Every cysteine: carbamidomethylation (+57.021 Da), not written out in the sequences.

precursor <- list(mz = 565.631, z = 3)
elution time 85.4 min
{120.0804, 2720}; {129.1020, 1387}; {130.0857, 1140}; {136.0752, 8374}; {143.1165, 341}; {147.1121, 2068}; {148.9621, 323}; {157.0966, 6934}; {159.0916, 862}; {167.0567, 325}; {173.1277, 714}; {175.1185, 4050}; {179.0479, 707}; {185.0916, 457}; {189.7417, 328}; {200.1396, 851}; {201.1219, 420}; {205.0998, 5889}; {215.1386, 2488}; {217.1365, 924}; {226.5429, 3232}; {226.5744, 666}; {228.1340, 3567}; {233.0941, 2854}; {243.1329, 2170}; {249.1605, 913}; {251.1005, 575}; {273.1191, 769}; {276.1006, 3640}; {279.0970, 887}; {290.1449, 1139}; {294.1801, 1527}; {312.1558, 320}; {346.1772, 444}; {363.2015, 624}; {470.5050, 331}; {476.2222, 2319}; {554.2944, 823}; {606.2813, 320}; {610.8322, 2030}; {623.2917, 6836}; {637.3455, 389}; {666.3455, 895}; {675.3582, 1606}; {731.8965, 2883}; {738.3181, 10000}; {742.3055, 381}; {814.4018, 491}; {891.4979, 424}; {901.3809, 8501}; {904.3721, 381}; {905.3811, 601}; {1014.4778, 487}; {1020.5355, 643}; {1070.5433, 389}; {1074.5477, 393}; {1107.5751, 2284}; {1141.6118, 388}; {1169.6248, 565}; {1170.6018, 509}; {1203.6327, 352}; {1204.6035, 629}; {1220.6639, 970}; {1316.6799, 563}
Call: TMLELSENLRDVFK [very strong, 99%]
Modified residues: none
Elemental formula: C74H123N19O24S
Theoretical neutral mass: 1693.8709 Da
Explained intensity: 28%
Backbone bonds with an ion: 8 of 13
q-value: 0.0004
Species: Fervidobacterium changbaicum
Assignments:
  147.1121 y1
  294.1801 y2
  891.4979 y7
  1020.5355 y8
  1107.5751 y9
  554.2944 y9++
  1220.6639 y10
  610.8322 y10++
  675.3582 y11++
  731.8965 y12++
  233.0941 b2
  346.1772 b3
  129.1020 y1-H2O
  130.0857 y1-NH3
  1203.6327 y10-NH3
  666.3455 y11-H2O++
  1014.4778 b9-NH3
  205.0998 a2
  120.0804 imm F

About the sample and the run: Sample species: Fervidobacterium changbaicum. Conditions of this sample: strain: CBS-1; genome: CP026721. The digest was prepared with trypsin. Instrument = Orbitrap Exploris 480.